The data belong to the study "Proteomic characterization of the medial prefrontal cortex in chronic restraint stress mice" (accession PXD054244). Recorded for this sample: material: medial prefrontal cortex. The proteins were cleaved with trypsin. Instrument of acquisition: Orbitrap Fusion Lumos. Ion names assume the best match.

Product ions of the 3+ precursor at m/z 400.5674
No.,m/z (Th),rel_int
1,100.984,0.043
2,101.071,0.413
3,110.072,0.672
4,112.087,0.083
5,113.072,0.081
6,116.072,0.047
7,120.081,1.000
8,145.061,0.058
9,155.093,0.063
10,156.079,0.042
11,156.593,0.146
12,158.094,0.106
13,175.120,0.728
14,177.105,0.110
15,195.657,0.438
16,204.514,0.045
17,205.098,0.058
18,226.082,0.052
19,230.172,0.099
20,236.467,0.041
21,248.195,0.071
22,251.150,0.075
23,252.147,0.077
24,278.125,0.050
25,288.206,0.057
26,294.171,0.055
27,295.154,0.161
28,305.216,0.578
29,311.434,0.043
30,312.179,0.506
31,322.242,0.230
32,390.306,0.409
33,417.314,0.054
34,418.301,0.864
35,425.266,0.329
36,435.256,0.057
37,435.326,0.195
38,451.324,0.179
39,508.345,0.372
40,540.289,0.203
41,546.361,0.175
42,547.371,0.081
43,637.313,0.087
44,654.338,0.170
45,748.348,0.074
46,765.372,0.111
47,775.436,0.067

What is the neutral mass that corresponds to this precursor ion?
First m/z − 1.00728, then × 3: 1198.680 Da.

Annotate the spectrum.
418.301 -> b1, 175.120 -> y1, 110.072 -> imm. H, 305.216 -> whole tag, 312.179 -> y2, 101.071 -> imm. Q, 390.306 -> a1, 425.266 -> y3, 540.289 -> y4, 546.361 -> b2, 654.338 -> y5, 295.154 -> y2-NH3, 156.593 -> y2++, 765.372 -> y6-NH3, 158.094 -> y1-NH3, 637.313 -> y5-NH3, 112.087 -> imm. R-NH3, 251.150 -> internal LH, 775.436 -> b4, 294.171 -> y2-H2O

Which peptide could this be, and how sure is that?
(tmtpro)-IQNDLHR, secure

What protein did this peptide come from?
Volume-regulated anion channel subunit LRRC8B (Lrrc8b, Q5DU41), residues 93 to 99.